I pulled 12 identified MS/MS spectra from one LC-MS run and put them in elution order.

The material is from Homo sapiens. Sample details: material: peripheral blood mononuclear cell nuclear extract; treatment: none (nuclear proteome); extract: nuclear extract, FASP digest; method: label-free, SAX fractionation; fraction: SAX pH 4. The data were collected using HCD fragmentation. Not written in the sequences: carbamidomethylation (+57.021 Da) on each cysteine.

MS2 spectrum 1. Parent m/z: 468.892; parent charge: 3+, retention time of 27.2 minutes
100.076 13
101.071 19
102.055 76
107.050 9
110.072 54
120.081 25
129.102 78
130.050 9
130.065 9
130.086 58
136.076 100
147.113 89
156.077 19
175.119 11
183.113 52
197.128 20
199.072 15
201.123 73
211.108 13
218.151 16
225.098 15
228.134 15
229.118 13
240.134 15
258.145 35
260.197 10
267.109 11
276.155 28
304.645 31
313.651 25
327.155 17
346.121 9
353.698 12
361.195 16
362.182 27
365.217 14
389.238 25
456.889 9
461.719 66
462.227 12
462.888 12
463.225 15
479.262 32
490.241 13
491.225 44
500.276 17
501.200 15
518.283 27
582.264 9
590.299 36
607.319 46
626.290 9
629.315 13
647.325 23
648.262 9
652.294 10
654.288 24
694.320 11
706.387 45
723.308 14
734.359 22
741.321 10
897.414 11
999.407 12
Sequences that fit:
- QLHEYSEELEK, 99%
From protein: Structural maintenance of chromosomes protein 1A (SMC1A, Q14683)
Peak identities:
100.076 13 ?
101.071 19 a1
102.055 76 immonium E
107.050 9 ?
110.072 54 immonium H
120.081 25 ?
129.102 78 y1-H2O
130.050 9 ?
130.065 9 ?
130.086 58 y1-NH3
136.076 100 immonium Y
147.113 89 y1
156.077 19 ?
175.119 11 ?
183.113 52 ?
197.128 20 ?
199.072 15 ?
201.123 73 ?
211.108 13 ?
218.151 16 ?
225.098 15 ?
228.134 15 ?
229.118 13 ?
240.134 15 ?
258.145 35 y2-H2O
260.197 10 ?
267.109 11 internal HE
276.155 28 y2
304.645 31 ?
313.651 25 ?
327.155 17 b5-H2O^2
346.121 9 ?
353.698 12 ?
361.195 16 b3-H2O
362.182 27 b3-NH3
365.217 14 ?
389.238 25 y3
456.889 9 ?
461.719 66 ?
462.227 12 ?
462.888 12 precursor-H2O^3
463.225 15 precursor-H2O^3 M+1
479.262 32 ?
490.241 13 b4-H2O
491.225 44 b4-NH3
500.276 17 y4-H2O
501.200 15 ?
518.283 27 y4
582.264 9 y9^2
590.299 36 ?
607.319 46 ?
626.290 9 ?
629.315 13 y5-H2O
647.325 23 y5
648.262 9 ?
652.294 10 ?
654.288 24 b5-NH3
694.320 11 ?
706.387 45 ?
723.308 14 ?
734.359 22 y6
741.321 10 b6-NH3
897.414 11 y7
999.407 12 b8-NH3

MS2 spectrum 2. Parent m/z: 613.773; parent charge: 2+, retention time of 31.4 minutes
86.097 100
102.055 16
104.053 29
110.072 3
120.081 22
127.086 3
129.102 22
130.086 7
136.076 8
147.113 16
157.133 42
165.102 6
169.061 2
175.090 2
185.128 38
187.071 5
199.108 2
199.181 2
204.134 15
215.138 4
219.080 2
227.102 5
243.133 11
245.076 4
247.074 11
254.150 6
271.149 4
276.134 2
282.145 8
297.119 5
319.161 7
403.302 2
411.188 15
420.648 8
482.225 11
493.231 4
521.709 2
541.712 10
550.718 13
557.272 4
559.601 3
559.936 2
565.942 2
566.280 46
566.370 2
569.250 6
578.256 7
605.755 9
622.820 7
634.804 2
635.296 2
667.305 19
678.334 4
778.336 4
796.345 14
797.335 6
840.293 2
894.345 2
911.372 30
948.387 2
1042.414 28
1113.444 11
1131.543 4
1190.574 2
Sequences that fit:
- LAMDEGQYDGK, 99%
Peak identities:
86.097 100 immonium L/I
102.055 16 immonium E
104.053 29 immonium M
110.072 3 ?
120.081 22 ?
127.086 3 ?
129.102 22 y1-H2O
130.086 7 y1-NH3
136.076 8 immonium Y
147.113 16 y1
157.133 42 a2
165.102 6 ?
169.061 2 internal EG-H2O
175.090 2 ?
185.128 38 b2
187.071 5 internal EG
199.108 2 ?
199.181 2 ?
204.134 15 y2
215.138 4 ?
219.080 2 internal MD-CO
227.102 5 ?
243.133 11 ?
245.076 4 internal DE
247.074 11 internal MD
254.150 6 ?
271.149 4 ?
276.134 2 ?
282.145 8 ?
297.119 5 ?
319.161 7 y3
403.302 2 ?
411.188 15 ?
420.648 8 ?
482.225 11 y4
493.231 4 ?
521.709 2 y9^2
541.712 10 ?
550.718 13 ?
557.272 4 ?
559.601 3 ?
559.936 2 ?
565.942 2 ?
566.280 46 ?
566.370 2 ?
569.250 6 ?
578.256 7 ?
605.755 9 ?
622.820 7 ?
634.804 2 ?
635.296 2 ?
667.305 19 y6
678.334 4 ?
778.336 4 y7-H2O
796.345 14 y7
797.335 6 ?
840.293 2 ?
894.345 2 y8-NH3
911.372 30 y8
948.387 2 ?
1042.414 28 y9
1113.444 11 y10
1131.543 4 ?
1190.574 2 ?

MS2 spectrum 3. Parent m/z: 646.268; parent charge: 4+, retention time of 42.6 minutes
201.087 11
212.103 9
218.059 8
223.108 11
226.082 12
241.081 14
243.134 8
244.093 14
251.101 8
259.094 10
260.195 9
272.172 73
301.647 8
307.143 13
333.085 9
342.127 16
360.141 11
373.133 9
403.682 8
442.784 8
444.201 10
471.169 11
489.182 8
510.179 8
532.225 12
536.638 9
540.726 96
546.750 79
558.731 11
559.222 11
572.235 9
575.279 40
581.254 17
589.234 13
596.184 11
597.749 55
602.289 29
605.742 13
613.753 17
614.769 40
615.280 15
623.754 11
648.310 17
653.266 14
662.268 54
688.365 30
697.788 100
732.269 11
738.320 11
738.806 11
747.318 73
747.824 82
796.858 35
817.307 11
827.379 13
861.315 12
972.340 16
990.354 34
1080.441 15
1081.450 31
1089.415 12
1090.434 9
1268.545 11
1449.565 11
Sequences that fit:
- DGAEETEEEVVAENPCQNHHCK, 99%
From protein: SPARC (SPARC, P09486)
Peak identities:
201.087 11 internal AE
212.103 9 internal NP
218.059 8 ?
223.108 11 ?
226.082 12 b3-H2O
241.081 14 internal EE-H2O
243.134 8 ?
244.093 14 b3
251.101 8 ?
259.094 10 internal EE
260.195 9 ?
272.172 73 ?
301.647 8 ?
307.143 13 y2
333.085 9 ?
342.127 16 internal EET-H2O
360.141 11 internal EET
373.133 9 b4
403.682 8 ?
442.784 8 ?
444.201 10 y3
471.169 11 ?
489.182 8 internal EETE
510.179 8 ?
532.225 12 ?
536.638 9 ?
540.726 96 y8^2
546.750 79 ?
558.731 11 ?
559.222 11 ?
572.235 9 ?
575.279 40 ?
581.254 17 y4
589.234 13 y9-NH3^2
596.184 11 ?
597.749 55 y9^2
602.289 29 ?
605.742 13 ?
613.753 17 ?
614.769 40 ?
615.280 15 ?
623.754 11 ?
648.310 17 ?
653.266 14 y10-H2O^2
662.268 54 y10^2
688.365 30 ?
697.788 100 y11^2
732.269 11 b7
738.320 11 y12-H2O^2
738.806 11 y12-NH3^2
747.318 73 y12^2
747.824 82 y12^2 M+1
796.858 35 y13^2
817.307 11 ?
827.379 13 ?
861.315 12 b8
972.340 16 b9-H2O
990.354 34 b9
1080.441 15 y8
1081.450 31 ?
1089.415 12 b10
1090.434 9 ?
1268.545 11 ?
1449.565 11 ?

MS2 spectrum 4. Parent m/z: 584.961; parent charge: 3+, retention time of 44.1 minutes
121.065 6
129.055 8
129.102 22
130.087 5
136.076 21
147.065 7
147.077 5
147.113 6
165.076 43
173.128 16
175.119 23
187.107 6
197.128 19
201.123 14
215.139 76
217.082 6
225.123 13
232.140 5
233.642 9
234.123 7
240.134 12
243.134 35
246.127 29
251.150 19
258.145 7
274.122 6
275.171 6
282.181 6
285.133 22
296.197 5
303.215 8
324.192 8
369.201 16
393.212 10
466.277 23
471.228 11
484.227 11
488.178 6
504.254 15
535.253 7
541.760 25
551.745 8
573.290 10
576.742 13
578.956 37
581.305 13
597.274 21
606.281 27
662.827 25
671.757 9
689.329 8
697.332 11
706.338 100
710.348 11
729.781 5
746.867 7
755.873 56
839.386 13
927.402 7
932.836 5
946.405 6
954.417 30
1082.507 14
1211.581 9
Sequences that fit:
- ELVSLEKDEEDYKR, 99%
From protein: Leucine-rich melanocyte differentiation-associated protein (LRMDA, Q9H2I8)
Peak identities:
121.065 6 ?
129.055 8 ?
129.102 22 ?
130.087 5 ?
136.076 21 immonium Y
147.065 7 ?
147.077 5 ?
147.113 6 ?
165.076 43 ?
173.128 16 internal SL-CO
175.119 23 y1
187.107 6 internal VS
197.128 19 ?
201.123 14 internal SL
215.139 76 a2
217.082 6 ?
225.123 13 b2-H2O
232.140 5 ?
233.642 9 y3^2
234.123 7 ?
240.134 12 internal EK-H2O
243.134 35 b2
246.127 29 ?
251.150 19 ?
258.145 7 internal EK
274.122 6 ?
275.171 6 ?
282.181 6 ?
285.133 22 ?
296.197 5 ?
303.215 8 y2
324.192 8 b3-H2O
369.201 16 ?
393.212 10 ?
466.277 23 y3
471.228 11 y11^3
484.227 11 ?
488.178 6 ?
504.254 15 y12^3
535.253 7 ?
541.760 25 y8^2
551.745 8 ?
573.290 10 ?
576.742 13 ?
578.956 37 precursor-H2O^3
581.305 13 y4
597.274 21 y9-H2O^2
606.281 27 y9^2
662.827 25 y10^2
671.757 9 ?
689.329 8 ?
697.332 11 y11-H2O^2
706.338 100 y11^2
710.348 11 y5
729.781 5 ?
746.867 7 y12-H2O^2
755.873 56 y12^2
839.386 13 y6
927.402 7 ?
932.836 5 ?
946.405 6 ?
954.417 30 y7
1082.507 14 y8
1211.581 9 ?

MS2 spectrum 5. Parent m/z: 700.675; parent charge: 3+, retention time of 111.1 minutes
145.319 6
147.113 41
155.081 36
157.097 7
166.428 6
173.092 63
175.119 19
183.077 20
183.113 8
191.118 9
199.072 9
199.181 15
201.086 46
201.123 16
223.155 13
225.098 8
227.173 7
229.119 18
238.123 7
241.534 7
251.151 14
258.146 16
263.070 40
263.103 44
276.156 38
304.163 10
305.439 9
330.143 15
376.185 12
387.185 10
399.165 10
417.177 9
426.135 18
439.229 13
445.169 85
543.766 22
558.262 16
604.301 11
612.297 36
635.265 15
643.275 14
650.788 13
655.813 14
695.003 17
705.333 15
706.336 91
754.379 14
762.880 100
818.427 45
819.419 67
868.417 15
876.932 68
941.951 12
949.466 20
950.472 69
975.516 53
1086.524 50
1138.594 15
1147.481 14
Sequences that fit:
- EAFDLLTSHHMLTAQEEK, 99%
From protein: Cell division cycle protein 16 homolog (CDC16, Q13042)
Peak identities:
145.319 6 ?
147.113 41 y1
155.081 36 ?
157.097 7 ?
166.428 6 ?
173.092 63 a2
175.119 19 ?
183.077 20 b2-H2O
183.113 8 ?
191.118 9 ?
199.072 9 ?
199.181 15 ?
201.086 46 b2
201.123 16 internal DL-CO
223.155 13 ?
225.098 8 internal SH
227.173 7 ?
229.119 18 internal DL
238.123 7 ?
241.534 7 ?
251.151 14 ?
258.146 16 y2-H2O
263.070 40 ?
263.103 44 internal FD
276.156 38 y2
304.163 10 ?
305.439 9 ?
330.143 15 b3-H2O
376.185 12 internal FDL
387.185 10 y3-H2O
399.165 10 ?
417.177 9 ?
426.135 18 ?
439.229 13 internal LTSH
445.169 85 b4-H2O
543.766 22 y9^2
558.262 16 b5-H2O
604.301 11 ?
612.297 36 y10^2
635.265 15 ?
643.275 14 ?
650.788 13 ?
655.813 14 y11^2
695.003 17 precursor-NH3^3
705.333 15 ?
706.336 91 y12^2
754.379 14 ?
762.880 100 y13^2
818.427 45 y7
819.419 67 y14^2
868.417 15 y15-NH3^2
876.932 68 y15^2
941.951 12 y16-NH3^2
949.466 20 y8
950.472 69 y16^2
975.516 53 ?
1086.524 50 y9
1138.594 15 ?
1147.481 14 ?

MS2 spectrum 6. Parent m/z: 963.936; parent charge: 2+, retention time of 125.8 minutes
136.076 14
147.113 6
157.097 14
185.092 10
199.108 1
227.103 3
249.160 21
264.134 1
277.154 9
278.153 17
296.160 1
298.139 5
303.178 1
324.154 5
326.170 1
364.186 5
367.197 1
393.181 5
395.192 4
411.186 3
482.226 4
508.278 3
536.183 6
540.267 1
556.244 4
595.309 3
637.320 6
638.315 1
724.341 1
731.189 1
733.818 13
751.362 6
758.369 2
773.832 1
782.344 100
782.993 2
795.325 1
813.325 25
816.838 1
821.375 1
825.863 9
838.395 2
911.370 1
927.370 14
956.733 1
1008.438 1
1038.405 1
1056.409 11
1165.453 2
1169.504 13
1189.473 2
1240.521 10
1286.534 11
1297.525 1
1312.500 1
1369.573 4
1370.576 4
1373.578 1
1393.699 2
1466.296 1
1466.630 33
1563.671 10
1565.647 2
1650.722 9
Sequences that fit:
- YISPPEALENPCYDMK, 99%
From protein: Integrin beta-3 (ITGB3, P05106)
Peak identities:
136.076 14 immonium Y
147.113 6 y1
157.097 14 internal SP-CO
185.092 10 internal SP
199.108 1 internal PE-CO
227.103 3 internal PE
249.160 21 a2
264.134 1 ?
277.154 9 b2
278.153 17 y2
296.160 1 ?
298.139 5 internal PEA
303.178 1 ?
324.154 5 internal PPE
326.170 1 ?
364.186 5 b3
367.197 1 ?
393.181 5 y3
395.192 4 internal PPEA
411.186 3 internal SPPE
482.226 4 ?
508.278 3 internal PPEAL
536.183 6 internal PCYD
540.267 1 internal PEALE
556.244 4 y4
595.309 3 ?
637.320 6 internal PPEALE
638.315 1 ?
724.341 1 ?
731.189 1 ?
733.818 13 y12^2
751.362 6 ?
758.369 2 b7
773.832 1 y13-NH3^2
782.344 100 y13^2
782.993 2 ?
795.325 1 y6-H2O
813.325 25 y6
816.838 1 ?
821.375 1 ?
825.863 9 y14^2
838.395 2 ?
911.370 1 ?
927.370 14 y7
956.733 1 ?
1008.438 1 ?
1038.405 1 y8-H2O
1056.409 11 y8
1165.453 2 ?
1169.504 13 y9
1189.473 2 ?
1240.521 10 y10
1286.534 11 ?
1297.525 1 ?
1312.500 1 ?
1369.573 4 y11
1370.576 4 y11 M+1
1373.578 1 ?
1393.699 2 ?
1466.296 1 ?
1466.630 33 y12
1563.671 10 y13
1565.647 2 ?
1650.722 9 y14

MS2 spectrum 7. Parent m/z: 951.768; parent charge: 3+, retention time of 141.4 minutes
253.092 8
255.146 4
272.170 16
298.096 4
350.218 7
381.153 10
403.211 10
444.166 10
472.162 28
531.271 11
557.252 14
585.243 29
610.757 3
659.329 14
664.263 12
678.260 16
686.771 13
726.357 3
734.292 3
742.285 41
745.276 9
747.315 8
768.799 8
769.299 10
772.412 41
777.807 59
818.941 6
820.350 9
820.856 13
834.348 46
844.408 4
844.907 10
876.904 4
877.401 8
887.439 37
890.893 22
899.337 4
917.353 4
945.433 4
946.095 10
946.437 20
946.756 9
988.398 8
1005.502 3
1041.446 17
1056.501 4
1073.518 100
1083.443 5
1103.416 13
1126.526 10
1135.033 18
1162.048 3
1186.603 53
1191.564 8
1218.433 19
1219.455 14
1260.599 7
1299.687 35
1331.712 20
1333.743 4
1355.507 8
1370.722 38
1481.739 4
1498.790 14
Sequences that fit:
- SSCHICTAADDHQALIWDIQQMPR, 99%
From protein: DDB1- and CUL4-associated factor 7 (DCAF7, P61962)
Peak identities:
253.092 8 internal DH
255.146 4 y2-NH3
272.170 16 y2
298.096 4 internal CH
350.218 7 ?
381.153 10 internal DHQ
403.211 10 y3
444.166 10 a4
472.162 28 b4
531.271 11 y4
557.252 14 a5
585.243 29 b5
610.757 3 ?
659.329 14 y5
664.263 12 ?
678.260 16 b12^2
686.771 13 ?
726.357 3 ?
734.292 3 ?
742.285 41 b13^2
745.276 9 b6
747.315 8 ?
768.799 8 b14-H2O^2
769.299 10 b14-NH3^2
772.412 41 y6
777.807 59 b14^2
818.941 6 ?
820.350 9 ?
820.856 13 ?
834.348 46 b15^2
844.408 4 ?
844.907 10 ?
876.904 4 ?
877.401 8 ?
887.439 37 y7
890.893 22 b16^2
899.337 4 ?
917.353 4 b8
945.433 4 ?
946.095 10 precursor-NH3^3
946.437 20 precursor-NH3^3 M+1
946.756 9 ?
988.398 8 b9
1005.502 3 ?
1041.446 17 b18^2
1056.501 4 y8-NH3
1073.518 100 y8
1083.443 5 ?
1103.416 13 b10
1126.526 10 y19-NH3^2
1135.033 18 y19^2
1162.048 3 ?
1186.603 53 y9
1191.564 8 y20^2
1218.433 19 ?
1219.455 14 ?
1260.599 7 ?
1299.687 35 y10
1331.712 20 ?
1333.743 4 ?
1355.507 8 b12
1370.722 38 y11
1481.739 4 y12-NH3
1498.790 14 y12

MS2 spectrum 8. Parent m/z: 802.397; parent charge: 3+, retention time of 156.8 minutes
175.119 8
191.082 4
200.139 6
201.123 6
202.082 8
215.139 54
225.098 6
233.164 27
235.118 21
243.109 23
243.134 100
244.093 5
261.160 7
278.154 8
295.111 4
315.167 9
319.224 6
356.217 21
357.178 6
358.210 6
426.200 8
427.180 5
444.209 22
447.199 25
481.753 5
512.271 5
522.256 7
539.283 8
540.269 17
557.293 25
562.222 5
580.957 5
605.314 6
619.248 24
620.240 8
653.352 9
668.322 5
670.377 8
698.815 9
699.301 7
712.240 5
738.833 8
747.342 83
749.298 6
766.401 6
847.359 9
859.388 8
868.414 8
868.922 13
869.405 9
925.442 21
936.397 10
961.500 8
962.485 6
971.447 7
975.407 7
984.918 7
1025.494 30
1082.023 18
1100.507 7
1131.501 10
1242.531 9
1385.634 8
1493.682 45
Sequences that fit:
- LELSNLEIPHQGVQVEGDGFSH, 99%
From protein: Mediator of RNA polymerase II transcription subunit 14 (MED14, O60244)
Peak identities:
175.119 8 ?
191.082 4 ?
200.139 6 ?
201.123 6 internal LS
202.082 8 internal SN
215.139 54 a2
225.098 6 y2-H2O
233.164 27 ?
235.118 21 internal PH
243.109 23 y2
243.134 100 b2
244.093 5 ?
261.160 7 ?
278.154 8 ?
295.111 4 ?
315.167 9 internal LSN
319.224 6 ?
356.217 21 b3
357.178 6 internal NLE
358.210 6 ?
426.200 8 ?
427.180 5 ?
444.209 22 internal ELSN
447.199 25 y4
481.753 5 ?
512.271 5 ?
522.256 7 ?
539.283 8 b5-H2O
540.269 17 b5-NH3
557.293 25 b5
562.222 5 y5
580.957 5 ?
605.314 6 ?
619.248 24 y6
620.240 8 ?
653.352 9 b6-NH3
668.322 5 ?
670.377 8 b6
698.815 9 y13^2
699.301 7 ?
712.240 5 ?
738.833 8 y14-NH3^2
747.342 83 y14^2
749.298 6 ?
766.401 6 ?
847.359 9 y8
859.388 8 ?
868.414 8 y16^2
868.922 13 y16^2 M+1
869.405 9 ?
925.442 21 ?
936.397 10 ?
961.500 8 ?
962.485 6 ?
971.447 7 ?
975.407 7 y9
984.918 7 ?
1025.494 30 y19^2
1082.023 18 ?
1100.507 7 ?
1131.501 10 y11
1242.531 9 y12-NH3
1385.634 8 ?
1493.682 45 y14

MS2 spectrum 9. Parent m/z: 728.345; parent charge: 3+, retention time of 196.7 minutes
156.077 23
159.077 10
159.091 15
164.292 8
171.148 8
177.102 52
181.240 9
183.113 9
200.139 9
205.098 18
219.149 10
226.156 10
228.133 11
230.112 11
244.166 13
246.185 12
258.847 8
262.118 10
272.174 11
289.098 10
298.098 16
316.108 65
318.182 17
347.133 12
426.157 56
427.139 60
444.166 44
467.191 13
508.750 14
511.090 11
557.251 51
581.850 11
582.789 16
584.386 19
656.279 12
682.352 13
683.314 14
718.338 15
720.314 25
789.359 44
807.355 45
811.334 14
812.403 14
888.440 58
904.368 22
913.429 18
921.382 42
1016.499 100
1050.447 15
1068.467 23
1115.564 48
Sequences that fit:
- GFFTQHAVQVFNSYIQCH, 99%
From protein: Exportin-4 (XPO4, Q9C0E2)
Peak identities:
156.077 23 y1
159.077 10 ?
159.091 15 ?
164.292 8 ?
171.148 8 ?
177.102 52 a2
181.240 9 ?
183.113 9 ?
200.139 9 internal VQ-CO
205.098 18 b2
219.149 10 ?
226.156 10 ?
228.133 11 internal VQ
230.112 11 internal TQ
244.166 13 ?
246.185 12 ?
258.847 8 ?
262.118 10 internal FN
272.174 11 ?
289.098 10 internal QC
298.098 16 y2-H2O
316.108 65 y2
318.182 17 ?
347.133 12 ?
426.157 56 y3-H2O
427.139 60 y3-NH3
444.166 44 y3
467.191 13 ?
508.750 14 b9^2
511.090 11 ?
557.251 51 y4
581.850 11 ?
582.789 16 ?
584.386 19 ?
656.279 12 ?
682.352 13 ?
683.314 14 ?
718.338 15 b6
720.314 25 y5
789.359 44 b7
807.355 45 y6
811.334 14 ?
812.403 14 ?
888.440 58 b8
904.368 22 y7-NH3
913.429 18 ?
921.382 42 y7
1016.499 100 b9
1050.447 15 y8-H2O
1068.467 23 y8
1115.564 48 b10

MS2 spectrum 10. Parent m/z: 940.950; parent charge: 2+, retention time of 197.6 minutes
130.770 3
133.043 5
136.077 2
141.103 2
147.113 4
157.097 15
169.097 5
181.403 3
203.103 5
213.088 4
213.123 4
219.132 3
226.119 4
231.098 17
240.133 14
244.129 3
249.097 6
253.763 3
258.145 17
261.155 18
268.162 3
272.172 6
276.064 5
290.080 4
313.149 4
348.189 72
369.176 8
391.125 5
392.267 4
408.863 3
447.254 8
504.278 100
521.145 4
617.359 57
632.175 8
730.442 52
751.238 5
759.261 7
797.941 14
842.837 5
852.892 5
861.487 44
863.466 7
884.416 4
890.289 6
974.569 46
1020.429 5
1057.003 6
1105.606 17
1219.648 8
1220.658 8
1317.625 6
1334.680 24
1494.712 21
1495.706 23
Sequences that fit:
- GVTECDNMLMLLGVSNK, 99%
From protein: Selenide, water dikinase 1 (SEPHS1, P49903)
Peak identities:
130.770 3 ?
133.043 5 immonium C(cam)
136.077 2 ?
141.103 2 ?
147.113 4 y1
157.097 15 b2
169.097 5 ?
181.403 3 ?
203.103 5 internal TE-CO
213.088 4 internal TE-H2O
213.123 4 ?
219.132 3 ?
226.119 4 ?
231.098 17 internal TE
240.133 14 b3-H2O
244.129 3 y2-NH3
249.097 6 ?
253.763 3 ?
258.145 17 b3
261.155 18 y2
268.162 3 ?
272.172 6 ?
276.064 5 internal CD
290.080 4 internal EC
313.149 4 ?
348.189 72 y3
369.176 8 b4-H2O
391.125 5 internal TEC
392.267 4 ?
408.863 3 ?
447.254 8 y4
504.278 100 y5
521.145 4 internal CDNM
617.359 57 y6
632.175 8 ?
730.442 52 y7
751.238 5 ?
759.261 7 b7-NH3
797.941 14 ?
842.837 5 ?
852.892 5 ?
861.487 44 y8
863.466 7 ?
884.416 4 ?
890.289 6 ?
974.569 46 y9
1020.429 5 ?
1057.003 6 ?
1105.606 17 y10
1219.648 8 y11
1220.658 8 y11 M+1
1317.625 6 ?
1334.680 24 y12
1494.712 21 y13
1495.706 23 y13 M+1

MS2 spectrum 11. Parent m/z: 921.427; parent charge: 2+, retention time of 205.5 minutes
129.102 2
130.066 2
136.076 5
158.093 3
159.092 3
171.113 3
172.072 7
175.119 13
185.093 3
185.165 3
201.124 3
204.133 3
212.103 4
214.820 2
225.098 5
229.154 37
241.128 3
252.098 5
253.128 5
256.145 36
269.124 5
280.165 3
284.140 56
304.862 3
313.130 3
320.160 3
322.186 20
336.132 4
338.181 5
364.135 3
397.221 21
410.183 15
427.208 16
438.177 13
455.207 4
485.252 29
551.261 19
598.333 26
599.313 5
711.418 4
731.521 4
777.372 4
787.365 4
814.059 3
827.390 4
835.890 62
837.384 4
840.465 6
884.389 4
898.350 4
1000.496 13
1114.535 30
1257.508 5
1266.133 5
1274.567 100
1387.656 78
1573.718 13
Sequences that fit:
- GNPWLCNCEILYFR, 99%
From protein: Platelet glycoprotein Ib alpha chain (GP1BA, P07359)
Peak identities:
129.102 2 ?
130.066 2 ?
136.076 5 immonium Y
158.093 3 y1-NH3
159.092 3 immonium W
171.113 3 ?
172.072 7 b2
175.119 13 y1
185.093 3 ?
185.165 3 ?
201.124 3 ?
204.133 3 ?
212.103 4 internal NP
214.820 2 ?
225.098 5 ?
229.154 37 ?
241.128 3 a3
252.098 5 b3-NH3
253.128 5 ?
256.145 36 internal PW-CO
269.124 5 b3
280.165 3 ?
284.140 56 internal PW
304.862 3 ?
313.130 3 ?
320.160 3 ?
322.186 20 y2
336.132 4 ?
338.181 5 ?
364.135 3 ?
397.221 21 internal PWL
410.183 15 ?
427.208 16 a4
438.177 13 b4-NH3
455.207 4 b4
485.252 29 y3
551.261 19 b5-NH3
598.333 26 y4
599.313 5 ?
711.418 4 y5
731.521 4 ?
777.372 4 ?
787.365 4 y11^2
814.059 3 ?
827.390 4 y12-NH3^2
835.890 62 y12^2
837.384 4 ?
840.465 6 y6
884.389 4 y13-NH3^2
898.350 4 ?
1000.496 13 y7
1114.535 30 y8
1257.508 5 ?
1266.133 5 ?
1274.567 100 y9
1387.656 78 y10
1573.718 13 y11

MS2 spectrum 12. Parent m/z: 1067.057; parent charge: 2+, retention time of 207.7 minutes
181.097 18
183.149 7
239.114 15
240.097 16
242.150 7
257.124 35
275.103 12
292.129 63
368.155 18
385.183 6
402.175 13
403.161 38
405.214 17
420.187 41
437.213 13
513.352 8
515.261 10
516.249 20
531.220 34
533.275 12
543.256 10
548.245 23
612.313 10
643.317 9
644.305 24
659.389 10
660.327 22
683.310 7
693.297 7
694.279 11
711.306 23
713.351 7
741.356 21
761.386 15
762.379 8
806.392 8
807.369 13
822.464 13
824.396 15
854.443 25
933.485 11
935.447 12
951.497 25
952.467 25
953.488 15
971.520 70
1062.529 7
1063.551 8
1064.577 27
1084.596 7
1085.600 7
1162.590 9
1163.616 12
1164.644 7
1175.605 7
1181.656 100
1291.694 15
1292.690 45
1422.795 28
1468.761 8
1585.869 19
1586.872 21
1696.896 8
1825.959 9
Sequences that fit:
- YQQQYLQPLPLTHYELV, 99%
From protein: RNA-binding protein 15 (RBM15, Q96T37)
Peak identities:
181.097 18 ?
183.149 7 ?
239.114 15 internal TH
240.097 16 ?
242.150 7 internal LQ
257.124 35 internal QQ
275.103 12 b2-NH3
292.129 63 b2
368.155 18 ?
385.183 6 internal QQQ
402.175 13 b3-H2O
403.161 38 b3-NH3
405.214 17 internal QYL
420.187 41 b3
437.213 13 ?
513.352 8 ?
515.261 10 internal LTHY
516.249 20 ?
531.220 34 b4-NH3
533.275 12 internal QQYL
543.256 10 internal HYEL
548.245 23 b4
612.313 10 internal PLTHY
643.317 9 ?
644.305 24 ?
659.389 10 internal PLPLTH
660.327 22 y5
683.310 7 a5
693.297 7 b5-H2O
694.279 11 b5-NH3
711.306 23 b5
713.351 7 ?
741.356 21 internal PLTHYE
761.386 15 y6
762.379 8 ?
806.392 8 b6-H2O
807.369 13 b6-NH3
822.464 13 ?
824.396 15 b6
854.443 25 ?
933.485 11 ?
935.447 12 ?
951.497 25 ?
952.467 25 b7
953.488 15 ?
971.520 70 y8
1062.529 7 ?
1063.551 8 ?
1064.577 27 ?
1084.596 7 y9
1085.600 7 y9 M+1
1162.590 9 b9
1163.616 12 ?
1164.644 7 ?
1175.605 7 ?
1181.656 100 y10
1291.694 15 y11-H2O
1292.690 45 y11-NH3
1422.795 28 y12
1468.761 8 ?
1585.869 19 y13
1586.872 21 y13 M+1
1696.896 8 y14-NH3
1825.959 9 ?